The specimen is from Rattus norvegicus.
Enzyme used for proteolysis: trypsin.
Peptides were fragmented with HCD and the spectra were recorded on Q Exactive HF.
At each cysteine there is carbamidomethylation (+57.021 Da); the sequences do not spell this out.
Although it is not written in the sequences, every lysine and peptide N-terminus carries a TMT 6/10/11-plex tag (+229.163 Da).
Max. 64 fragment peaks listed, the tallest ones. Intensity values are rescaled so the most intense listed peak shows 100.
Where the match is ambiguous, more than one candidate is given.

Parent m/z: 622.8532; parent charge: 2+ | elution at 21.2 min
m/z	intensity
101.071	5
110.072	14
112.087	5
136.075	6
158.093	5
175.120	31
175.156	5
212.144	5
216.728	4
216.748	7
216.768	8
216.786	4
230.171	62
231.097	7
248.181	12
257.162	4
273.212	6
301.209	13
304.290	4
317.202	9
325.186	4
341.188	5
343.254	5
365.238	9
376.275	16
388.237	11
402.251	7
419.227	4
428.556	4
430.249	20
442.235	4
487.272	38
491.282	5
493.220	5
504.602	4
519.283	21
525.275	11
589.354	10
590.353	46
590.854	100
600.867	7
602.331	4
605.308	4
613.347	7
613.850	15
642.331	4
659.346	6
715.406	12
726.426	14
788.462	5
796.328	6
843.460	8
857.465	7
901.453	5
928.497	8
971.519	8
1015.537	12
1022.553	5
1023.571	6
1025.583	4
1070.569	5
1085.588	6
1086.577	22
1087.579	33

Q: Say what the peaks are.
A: 175.120 -> y_1, 402.251 -> y_3, 726.426 -> y_6, 857.465 -> y_7, 928.497 -> y_8, 317.202 -> b_1, 388.237 -> b_2, 519.283 -> b_3, 715.406 -> b_5, 843.460 -> b_6, 971.519 -> b_7, 1070.569 -> b_8, 158.093 -> y_1-NH3, 257.162 -> y_2-NH3, 491.282 -> a_3, 613.850 -> precursor-H2O 2+, 325.186 -> int(PVQ), 101.071 -> imm(Q), 112.087 -> imm(R-NH3), 230.171 -> cleaved tag

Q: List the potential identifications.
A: SAMPVQQVR (99%)

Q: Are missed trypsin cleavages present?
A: None were missed.

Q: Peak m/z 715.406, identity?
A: You are looking at b_5 at m/z 715.406, which corresponds to the first 5 residues (SAMPV), charge 1+.

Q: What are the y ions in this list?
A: y1, y3, y6, y7 and y8.